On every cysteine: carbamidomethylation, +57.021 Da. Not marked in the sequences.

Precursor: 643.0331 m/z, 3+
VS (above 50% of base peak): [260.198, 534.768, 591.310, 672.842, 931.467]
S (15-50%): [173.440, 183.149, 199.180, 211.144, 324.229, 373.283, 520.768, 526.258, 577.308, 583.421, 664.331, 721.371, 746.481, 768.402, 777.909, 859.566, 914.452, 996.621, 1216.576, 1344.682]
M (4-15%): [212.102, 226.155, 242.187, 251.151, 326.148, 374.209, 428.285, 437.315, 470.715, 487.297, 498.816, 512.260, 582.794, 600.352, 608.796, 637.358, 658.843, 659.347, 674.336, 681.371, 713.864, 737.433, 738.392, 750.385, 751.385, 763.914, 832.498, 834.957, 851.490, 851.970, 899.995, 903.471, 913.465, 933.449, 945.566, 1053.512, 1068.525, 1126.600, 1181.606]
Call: KPNNLNSYHLYPILLK
Match probability: 0.99
PTMs: none; Molecular formula: C91H143N23O23; Explained intensity: 74%; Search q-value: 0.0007; Measured neutral mass: 1926.077 Da
Ion assignments: b9^2 at 534.768; b11^2 at 672.842; b10^2 at 591.310; b8 at 931.467; y2 at 260.198; y5 at 583.421; y6 at 746.481; b13^2 at 777.909; int(PIL) at 324.229; int(PI) at 211.144; b12^2 at 721.371; y3 at 373.283; y7 at 859.566; int(PI-CO) at 183.149; b7 at 768.402; b8-NH3 at 914.452; b11 at 1344.682; b9-NH3^2 at 526.258; y8 at 996.621; int(HL) at 251.151; y15^2 at 899.995; b9 at 1068.525; y8^2 at 498.816; b10 at 1181.606; b10-NH3^2 at 582.794; int(PILL) at 437.315; y12^2 at 737.433; b8-H2O at 913.465; int(LYP) at 374.209; int(PN) at 212.102; b6 at 681.371; b7-NH3 at 751.385; int(PNN) at 326.148; precursor-NH3^3 at 637.358; b7-H2O at 750.385; y2-H2O at 242.187; b2 at 226.155; a8 at 903.471

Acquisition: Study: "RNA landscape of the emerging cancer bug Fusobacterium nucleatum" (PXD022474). Sample organism: Fusobacterium nucleatum subsp. nucleatum ATCC 23726. Proteolytic enzyme: trypsin. Fragmentation was carried out by HCD, with Orbitrap Fusion as the instrument.